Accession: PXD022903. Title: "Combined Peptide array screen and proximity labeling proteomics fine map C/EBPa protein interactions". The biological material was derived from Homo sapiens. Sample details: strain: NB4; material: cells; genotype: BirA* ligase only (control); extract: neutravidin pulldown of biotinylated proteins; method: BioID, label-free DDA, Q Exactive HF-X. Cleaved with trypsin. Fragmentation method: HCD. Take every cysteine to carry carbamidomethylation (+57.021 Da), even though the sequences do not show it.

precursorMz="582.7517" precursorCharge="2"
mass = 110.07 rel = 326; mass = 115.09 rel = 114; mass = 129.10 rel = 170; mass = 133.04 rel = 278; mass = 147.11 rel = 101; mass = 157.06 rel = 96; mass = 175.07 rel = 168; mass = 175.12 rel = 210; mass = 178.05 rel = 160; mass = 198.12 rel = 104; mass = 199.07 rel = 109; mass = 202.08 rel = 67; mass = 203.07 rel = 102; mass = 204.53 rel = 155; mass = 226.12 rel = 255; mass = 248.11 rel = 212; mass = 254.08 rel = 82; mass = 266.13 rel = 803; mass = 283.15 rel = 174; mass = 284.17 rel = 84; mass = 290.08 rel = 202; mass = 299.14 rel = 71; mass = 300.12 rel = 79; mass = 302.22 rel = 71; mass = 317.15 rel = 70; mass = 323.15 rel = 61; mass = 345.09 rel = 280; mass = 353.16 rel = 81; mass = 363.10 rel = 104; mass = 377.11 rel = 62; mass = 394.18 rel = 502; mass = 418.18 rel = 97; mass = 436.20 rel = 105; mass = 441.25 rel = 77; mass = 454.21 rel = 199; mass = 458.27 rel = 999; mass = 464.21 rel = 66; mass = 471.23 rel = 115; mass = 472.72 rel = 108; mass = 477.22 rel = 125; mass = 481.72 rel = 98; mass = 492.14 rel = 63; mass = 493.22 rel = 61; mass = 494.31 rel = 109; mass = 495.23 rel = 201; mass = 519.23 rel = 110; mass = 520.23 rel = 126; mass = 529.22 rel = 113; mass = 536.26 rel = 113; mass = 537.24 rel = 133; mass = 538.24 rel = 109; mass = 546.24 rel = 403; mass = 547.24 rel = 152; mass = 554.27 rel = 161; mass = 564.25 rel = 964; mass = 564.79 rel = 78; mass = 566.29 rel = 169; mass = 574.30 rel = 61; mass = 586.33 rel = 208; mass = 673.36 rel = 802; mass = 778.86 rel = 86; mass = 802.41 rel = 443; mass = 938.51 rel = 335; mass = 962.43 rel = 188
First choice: DSCESQPSVR (99%)
Molecular formula: C44H73N15O20S | Calculated monoisotopic mass: 1163.4877 Da | Matched intensity: 33% | Cleavages seen: 6 of 9 | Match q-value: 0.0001 | Taxon: Homo sapiens
Annotated peaks:
133.04 → Imm-C(cam)
175.07 → a2
175.12 → y1
203.07 → b2
345.09 → b3-H2O
363.10 → b3
377.11 → internal SCE
441.25 → y4-NH3
458.27 → y4
472.72 → y8-H2O^2
481.72 → y8^2
492.14 → b4
586.33 → y5
673.36 → y6
802.41 → y7
962.43 → y8